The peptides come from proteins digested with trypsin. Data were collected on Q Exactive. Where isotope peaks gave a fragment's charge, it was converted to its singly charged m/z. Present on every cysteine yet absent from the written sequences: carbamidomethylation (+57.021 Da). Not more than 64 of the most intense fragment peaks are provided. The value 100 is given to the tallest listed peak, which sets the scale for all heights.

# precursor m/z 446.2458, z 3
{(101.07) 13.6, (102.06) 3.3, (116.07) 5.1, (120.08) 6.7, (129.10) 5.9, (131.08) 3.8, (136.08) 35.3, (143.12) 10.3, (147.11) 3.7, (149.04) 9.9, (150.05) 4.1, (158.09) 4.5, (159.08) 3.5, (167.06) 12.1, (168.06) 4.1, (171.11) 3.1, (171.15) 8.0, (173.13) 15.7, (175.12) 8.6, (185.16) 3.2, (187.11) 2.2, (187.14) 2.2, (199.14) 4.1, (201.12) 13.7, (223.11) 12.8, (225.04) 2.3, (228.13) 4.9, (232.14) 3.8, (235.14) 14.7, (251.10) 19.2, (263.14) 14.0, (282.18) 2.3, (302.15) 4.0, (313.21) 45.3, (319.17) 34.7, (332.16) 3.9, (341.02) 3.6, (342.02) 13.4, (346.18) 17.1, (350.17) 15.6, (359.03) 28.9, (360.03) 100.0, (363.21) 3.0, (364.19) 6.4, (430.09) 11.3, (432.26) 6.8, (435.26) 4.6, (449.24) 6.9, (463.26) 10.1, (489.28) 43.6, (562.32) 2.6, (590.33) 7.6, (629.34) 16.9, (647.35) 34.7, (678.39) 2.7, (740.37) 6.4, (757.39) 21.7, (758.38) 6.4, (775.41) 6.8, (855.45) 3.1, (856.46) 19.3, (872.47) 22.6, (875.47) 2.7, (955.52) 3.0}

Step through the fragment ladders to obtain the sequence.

Precursor neutral mass is 1335.716 Da (m/z 446.2458, charge state 3+).

From the C-terminus, the y series, with water plus one proton (19.018) as its origin:
y1 175.12: +156.10 = R
y2 232.14: +57.02 = G
y3 319.17: +87.03 = S
y4 432.26: +113.09 = L/I
y5 489.28: +57.02 = G
y6 590.33: +101.05 = T
y7 647.35: +57.02 = G
y8 775.41: +128.06 = Q
MH+ exceeds the last y ion by 561.31, corresponding to a stretch of undetermined residues

From a start of one proton (1.007), the b ions read from the N-terminal end:
b2 201.12: +200.11 = a gap that may be L/I + S, or T + V (this step gives no order)
b3 364.19: +163.07 = Y
b4 463.26: +99.07 = V
b5 562.32: +99.06 = V

These singly charged ions give only part of the sequence: [gap 200.11]YVVQGTGLSGR. Mass does not tell L from I, so L stands for either.

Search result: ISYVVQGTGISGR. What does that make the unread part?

- IS: calculated 200.116, observed 200.11
The peptide's calculated mass is 1335.715 Da.

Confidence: 0.99
Annotation: y1 (175.12), y2 (232.14), y3 (319.17), y4 (432.26), y5 (489.28), y6 (590.33), y7 (647.35), y8 (775.41), b2 (201.12), b3 (364.19), b4 (463.26), b5 (562.32), y1-NH3 (158.09), y3-NH3 (302.15), y7-H2O (629.34), y8-H2O (757.39), y8-NH3 (758.38), y9-H2O (856.46), y10-H2O (955.52), b3-H2O (346.18), a2 (173.13), a4 (435.26), int. GT-CO (131.08), int. GI-CO (143.12), int. GT (159.08), int. GI (171.11), int. VV-CO (171.15), int. VV (199.14), int. SY-CO (223.11), int. VQ (228.13), int. YV-CO (235.14), int. SY (251.10), int. YV (263.14), int. SYV-H2O (332.16), int. SYV (350.17), int. SYVV (449.24), imm Q (101.07), imm Y (136.08)